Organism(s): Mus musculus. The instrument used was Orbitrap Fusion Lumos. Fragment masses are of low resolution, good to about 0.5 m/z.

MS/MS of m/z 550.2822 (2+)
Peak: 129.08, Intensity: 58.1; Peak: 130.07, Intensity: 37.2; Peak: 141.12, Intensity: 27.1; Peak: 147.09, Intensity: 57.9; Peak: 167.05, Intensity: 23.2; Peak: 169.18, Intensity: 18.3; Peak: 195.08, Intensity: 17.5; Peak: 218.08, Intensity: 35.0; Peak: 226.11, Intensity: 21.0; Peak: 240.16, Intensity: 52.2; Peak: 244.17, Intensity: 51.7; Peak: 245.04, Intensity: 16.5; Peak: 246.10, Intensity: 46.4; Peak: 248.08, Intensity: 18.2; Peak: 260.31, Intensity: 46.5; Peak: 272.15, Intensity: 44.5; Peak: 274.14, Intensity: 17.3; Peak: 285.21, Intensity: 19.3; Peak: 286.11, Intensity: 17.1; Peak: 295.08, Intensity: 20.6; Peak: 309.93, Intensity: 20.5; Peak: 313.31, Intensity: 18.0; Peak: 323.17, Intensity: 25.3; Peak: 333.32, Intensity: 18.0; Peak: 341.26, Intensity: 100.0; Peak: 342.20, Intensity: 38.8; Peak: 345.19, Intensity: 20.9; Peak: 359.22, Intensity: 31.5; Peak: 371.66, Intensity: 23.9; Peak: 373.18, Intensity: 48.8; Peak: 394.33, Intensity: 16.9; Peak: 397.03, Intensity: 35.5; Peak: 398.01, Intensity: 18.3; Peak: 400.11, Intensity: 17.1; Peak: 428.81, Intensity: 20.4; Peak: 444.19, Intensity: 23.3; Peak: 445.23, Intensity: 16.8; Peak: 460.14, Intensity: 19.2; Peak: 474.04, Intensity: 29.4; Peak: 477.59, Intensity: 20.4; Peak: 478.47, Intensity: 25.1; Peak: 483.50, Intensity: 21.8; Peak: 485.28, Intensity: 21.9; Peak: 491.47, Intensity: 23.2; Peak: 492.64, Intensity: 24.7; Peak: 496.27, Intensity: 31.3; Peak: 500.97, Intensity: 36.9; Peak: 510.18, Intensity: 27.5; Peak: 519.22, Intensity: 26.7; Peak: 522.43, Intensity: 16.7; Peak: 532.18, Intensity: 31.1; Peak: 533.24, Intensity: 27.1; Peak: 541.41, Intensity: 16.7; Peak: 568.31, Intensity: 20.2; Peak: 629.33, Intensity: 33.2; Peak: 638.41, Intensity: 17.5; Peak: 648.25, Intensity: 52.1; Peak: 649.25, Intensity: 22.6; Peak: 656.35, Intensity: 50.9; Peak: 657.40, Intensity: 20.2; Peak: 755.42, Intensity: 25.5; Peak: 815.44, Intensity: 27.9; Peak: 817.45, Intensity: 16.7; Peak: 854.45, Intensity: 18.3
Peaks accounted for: 147.09 (y1 +K); 260.31 (y2 +L); 373.18 (y3 +L); 648.25 (y5 +M(ox)Q); 129.08 (y1-H2O); 629.33 (b6-H3PO4); 541.41 (prec-H2O(2+)); 649.25 (y5 isotope)
ID: S(ph)GKVM(ox)QLLK
Estimated confidence: 0.99
Modified residues: phosphorylation on S1 and oxidation on M5
Molecular formula: C44H83N12O16PS
Monoisotopic mass: 1098.5508 Da
Share of listed intensity explained: 18%
Bonds covered: 4 of 8
Precursor neutral mass: 1098.550 Da